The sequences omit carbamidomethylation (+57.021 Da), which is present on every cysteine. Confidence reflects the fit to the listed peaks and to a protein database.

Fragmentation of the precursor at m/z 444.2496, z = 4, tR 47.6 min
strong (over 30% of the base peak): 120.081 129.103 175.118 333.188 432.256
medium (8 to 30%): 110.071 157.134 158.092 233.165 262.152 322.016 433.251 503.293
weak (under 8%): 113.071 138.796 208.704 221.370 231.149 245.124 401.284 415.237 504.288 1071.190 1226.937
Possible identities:
1) KFLDAGHKLNFAVASR (prob. 90%)
Elemental formula: C81H128N24O21 | Mass error: +0.4 ppm | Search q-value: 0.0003 | Neutral mass: 1772.969 Da
Peaks accounted for:
432.26: y(4)
120.08: imm F
333.19: y(3)
175.12: y(1)
503.29: y(5)
110.07: imm H
262.15: y(2)
158.09: y(1)-NH3
245.12: y(2)-NH3
504.29: b(4)
415.24: y(4)-NH3

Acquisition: Sample from Homo sapiens. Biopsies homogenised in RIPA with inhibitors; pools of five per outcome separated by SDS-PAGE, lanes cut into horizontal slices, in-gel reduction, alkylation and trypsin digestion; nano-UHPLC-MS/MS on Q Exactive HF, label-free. Conditions of this sample: run type: fraction series; material: kidney cortex biopsy, pooled; fraction: gel slice 12. Enzyme: trypsin. The mass spectrometer used for acquisition was Q Exactive HF.